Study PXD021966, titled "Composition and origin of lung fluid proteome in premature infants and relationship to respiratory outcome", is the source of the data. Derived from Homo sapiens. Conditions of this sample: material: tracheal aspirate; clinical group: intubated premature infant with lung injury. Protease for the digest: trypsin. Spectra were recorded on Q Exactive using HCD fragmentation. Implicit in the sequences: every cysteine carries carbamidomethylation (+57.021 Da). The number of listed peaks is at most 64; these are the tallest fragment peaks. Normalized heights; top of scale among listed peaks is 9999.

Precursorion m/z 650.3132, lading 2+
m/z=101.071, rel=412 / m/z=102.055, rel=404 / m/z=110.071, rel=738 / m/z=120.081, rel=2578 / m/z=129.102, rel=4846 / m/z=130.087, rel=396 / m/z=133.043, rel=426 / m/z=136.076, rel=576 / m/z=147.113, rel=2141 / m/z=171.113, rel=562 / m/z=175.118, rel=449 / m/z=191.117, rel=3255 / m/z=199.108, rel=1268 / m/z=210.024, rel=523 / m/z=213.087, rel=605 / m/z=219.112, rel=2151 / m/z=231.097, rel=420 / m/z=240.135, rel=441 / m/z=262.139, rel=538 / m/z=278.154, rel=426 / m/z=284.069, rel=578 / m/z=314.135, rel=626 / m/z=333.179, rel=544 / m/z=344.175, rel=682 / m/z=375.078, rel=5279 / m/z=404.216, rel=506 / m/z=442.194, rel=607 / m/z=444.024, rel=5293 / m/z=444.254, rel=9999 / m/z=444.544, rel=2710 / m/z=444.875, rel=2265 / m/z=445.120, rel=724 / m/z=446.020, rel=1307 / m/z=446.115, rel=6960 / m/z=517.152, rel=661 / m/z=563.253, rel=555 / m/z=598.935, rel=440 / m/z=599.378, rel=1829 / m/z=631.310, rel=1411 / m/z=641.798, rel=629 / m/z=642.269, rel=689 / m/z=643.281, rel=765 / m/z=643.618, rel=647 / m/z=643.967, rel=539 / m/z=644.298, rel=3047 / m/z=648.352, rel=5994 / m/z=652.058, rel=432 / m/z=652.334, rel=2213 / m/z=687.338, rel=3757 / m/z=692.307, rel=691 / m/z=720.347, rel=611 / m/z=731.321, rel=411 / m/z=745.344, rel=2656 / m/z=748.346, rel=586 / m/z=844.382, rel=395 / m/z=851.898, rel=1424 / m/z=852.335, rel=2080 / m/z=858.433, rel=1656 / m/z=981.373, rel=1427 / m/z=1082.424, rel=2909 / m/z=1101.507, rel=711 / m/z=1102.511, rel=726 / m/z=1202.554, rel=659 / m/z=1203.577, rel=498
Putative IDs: {"PTDQLTPDQER": "90%"}
Modifications: none | Molecular formula: C53H86N16O22 | Calculated monoisotopic mass: 1298.6103 Da | Explained intensity: 14% | Organism: Homo sapiens | Neutral mass: 1298.612 Da | Specificity: one end was not made by the enzyme
Matched peaks: 101.071 = imm(Q); 102.055 = imm(E); 171.113 = a2; 175.118 = y1; 199.108 = b2; 314.135 = b3; 442.194 = b4; 641.798 = precursor-17(2+); 644.298 = y5; 745.344 = y6; 858.433 = y7; 1101.507 = y9; 1102.511 = y9 iso1; 1202.554 = y10